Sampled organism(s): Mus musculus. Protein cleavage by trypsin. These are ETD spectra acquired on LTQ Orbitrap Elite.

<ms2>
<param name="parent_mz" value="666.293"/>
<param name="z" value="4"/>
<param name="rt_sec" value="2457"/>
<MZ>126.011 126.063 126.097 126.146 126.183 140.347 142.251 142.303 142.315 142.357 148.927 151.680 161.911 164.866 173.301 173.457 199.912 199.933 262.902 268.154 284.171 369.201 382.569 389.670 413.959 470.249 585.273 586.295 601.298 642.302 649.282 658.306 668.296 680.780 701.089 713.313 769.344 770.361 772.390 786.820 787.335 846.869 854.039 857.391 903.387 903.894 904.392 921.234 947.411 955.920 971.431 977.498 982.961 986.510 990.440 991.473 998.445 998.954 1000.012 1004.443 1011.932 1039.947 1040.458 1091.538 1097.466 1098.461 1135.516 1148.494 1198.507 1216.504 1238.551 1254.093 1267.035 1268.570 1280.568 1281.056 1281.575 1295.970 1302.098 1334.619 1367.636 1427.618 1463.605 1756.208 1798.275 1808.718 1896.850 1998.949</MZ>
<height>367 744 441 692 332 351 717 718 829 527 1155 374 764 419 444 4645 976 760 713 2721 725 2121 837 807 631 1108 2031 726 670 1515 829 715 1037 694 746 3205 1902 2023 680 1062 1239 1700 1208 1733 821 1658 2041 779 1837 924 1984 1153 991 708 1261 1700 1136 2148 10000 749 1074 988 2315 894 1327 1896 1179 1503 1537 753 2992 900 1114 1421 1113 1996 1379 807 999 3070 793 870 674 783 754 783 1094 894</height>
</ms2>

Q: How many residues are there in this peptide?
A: The peptide is 22 residues long.

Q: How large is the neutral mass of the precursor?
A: It is 2661.143 Da, since (m/z − 1.00728) × 4 gives that value.

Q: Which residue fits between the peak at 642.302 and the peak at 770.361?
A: A gap of 128.059 fits glutamine (Q), residue mass 128.059.

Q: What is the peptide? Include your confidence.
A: SEYDRTQPPM(+15.99)QYYNSQGDTTHK [firm]

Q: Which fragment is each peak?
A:
m/z 268.154: z2
m/z 284.171: y2
m/z 369.201: z3
m/z 470.249: z4
m/z 585.273: z5
m/z 601.298: y5
m/z 642.302: z6
m/z 649.282: z11++
m/z 668.296: c5
m/z 713.313: z12++
m/z 769.344: c6
m/z 770.361: z7
m/z 786.820: z13++
m/z 846.869: c13++
m/z 857.391: z8
m/z 903.894: c14++
m/z 904.392: c14++ isotope
m/z 947.411: c15++
m/z 971.431: z9
m/z 998.445: z17++
m/z 998.954: z17++ isotope
m/z 1039.947: c17++
m/z 1040.458: c17++ isotope
m/z 1097.466: c18++
m/z 1198.507: c20++
m/z 1238.551: c10
m/z 1267.035: c21++